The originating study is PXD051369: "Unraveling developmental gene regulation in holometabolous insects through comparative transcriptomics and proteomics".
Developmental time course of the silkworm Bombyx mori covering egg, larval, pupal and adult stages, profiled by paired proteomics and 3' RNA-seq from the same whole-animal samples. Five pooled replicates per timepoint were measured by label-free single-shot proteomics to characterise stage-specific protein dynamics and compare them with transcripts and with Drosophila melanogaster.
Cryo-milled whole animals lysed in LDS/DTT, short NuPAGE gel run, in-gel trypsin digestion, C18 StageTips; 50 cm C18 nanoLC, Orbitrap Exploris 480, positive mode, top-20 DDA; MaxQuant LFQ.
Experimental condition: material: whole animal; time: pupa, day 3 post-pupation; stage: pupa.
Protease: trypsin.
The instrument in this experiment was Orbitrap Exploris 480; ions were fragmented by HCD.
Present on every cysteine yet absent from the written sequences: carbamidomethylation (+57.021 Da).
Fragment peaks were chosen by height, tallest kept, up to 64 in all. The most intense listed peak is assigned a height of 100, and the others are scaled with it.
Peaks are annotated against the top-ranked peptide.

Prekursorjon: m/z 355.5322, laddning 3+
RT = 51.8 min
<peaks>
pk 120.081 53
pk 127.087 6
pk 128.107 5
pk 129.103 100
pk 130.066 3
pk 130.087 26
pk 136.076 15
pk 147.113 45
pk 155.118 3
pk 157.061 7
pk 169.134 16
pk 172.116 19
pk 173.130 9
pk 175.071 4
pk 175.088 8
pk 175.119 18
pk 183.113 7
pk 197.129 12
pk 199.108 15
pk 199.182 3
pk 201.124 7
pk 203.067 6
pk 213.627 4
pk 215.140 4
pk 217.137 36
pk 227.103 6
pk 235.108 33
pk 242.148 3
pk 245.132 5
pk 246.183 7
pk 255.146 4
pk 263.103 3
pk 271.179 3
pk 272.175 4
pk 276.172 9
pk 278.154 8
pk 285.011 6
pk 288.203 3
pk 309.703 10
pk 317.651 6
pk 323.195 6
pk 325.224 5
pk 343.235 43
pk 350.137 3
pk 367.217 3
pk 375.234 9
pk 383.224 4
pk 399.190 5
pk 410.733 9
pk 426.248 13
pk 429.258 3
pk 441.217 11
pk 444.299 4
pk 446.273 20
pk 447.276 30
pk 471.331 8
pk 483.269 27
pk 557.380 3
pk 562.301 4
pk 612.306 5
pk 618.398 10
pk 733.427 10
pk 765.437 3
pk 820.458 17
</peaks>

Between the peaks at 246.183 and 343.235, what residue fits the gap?
The gap amounts to 97.052; the matching residue is proline (P) at residue mass 97.053.

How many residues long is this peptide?
9 residues.

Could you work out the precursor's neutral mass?
1063.575 Da; that is (m/z − 1.00728) times 3.

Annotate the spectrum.
120.08 Imm-F, 129.10 y1-H2O, 130.09 y1-NH3, 147.11 y1, 217.14 a2, 245.13 b2, 246.18 y2, 309.70 y5(2+), 325.22 y3-H2O, 343.24 y3, 350.14 internal SDF, 367.22 y6(2+), 410.73 y7(2+), 471.33 y4, 618.40 y5, 733.43 y6, 820.46 y7

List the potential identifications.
{"MLSDFKPVK": 0.99}

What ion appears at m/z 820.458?
m/z 820.458 is labelled y7, which refers to the last 7 residues (SDFKPVK), charge 1+.